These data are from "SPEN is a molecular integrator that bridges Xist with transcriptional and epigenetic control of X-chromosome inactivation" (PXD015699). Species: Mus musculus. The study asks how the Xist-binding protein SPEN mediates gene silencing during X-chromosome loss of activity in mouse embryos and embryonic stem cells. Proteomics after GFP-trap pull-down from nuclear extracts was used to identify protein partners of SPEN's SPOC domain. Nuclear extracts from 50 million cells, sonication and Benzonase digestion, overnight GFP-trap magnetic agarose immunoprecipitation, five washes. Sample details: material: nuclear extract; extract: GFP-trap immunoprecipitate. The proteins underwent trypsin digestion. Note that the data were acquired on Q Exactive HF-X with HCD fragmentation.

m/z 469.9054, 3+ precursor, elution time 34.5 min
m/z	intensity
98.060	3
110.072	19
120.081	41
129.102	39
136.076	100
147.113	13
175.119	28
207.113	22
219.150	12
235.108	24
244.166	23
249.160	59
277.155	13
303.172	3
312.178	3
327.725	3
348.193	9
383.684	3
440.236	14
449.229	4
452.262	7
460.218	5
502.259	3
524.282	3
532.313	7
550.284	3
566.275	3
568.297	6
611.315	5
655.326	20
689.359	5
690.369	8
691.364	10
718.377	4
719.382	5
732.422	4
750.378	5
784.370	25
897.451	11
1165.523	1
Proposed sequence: YIAYIESQGAHR, 0.99
Mods: none
Calculated mass: 1406.6943 Da
Bonds covered: 9 of 11
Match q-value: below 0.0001
Protein match: Lysine-specific demethylase 4A (Kdm4a, Q8BW72)
Observed mass: 1406.694 Da
Residues the ladder does not order: Y1-I2, G9-A10
Assignments: 175.119 (y1+); 312.178 (y2+); 440.236 (y4+); 568.297 (y5+); 655.326 (y6+); 784.370 (y7+); 897.451 (y8+); 449.229 (y8++); 566.275 (y10++); 277.155 (b2+); 348.193 (b3+); 383.684 (y7-H2O++); 249.160 (a2+); 207.113 (internal AY-CO); 235.108 (internal AY); 110.072 (immonium H); 136.076 (immonium Y)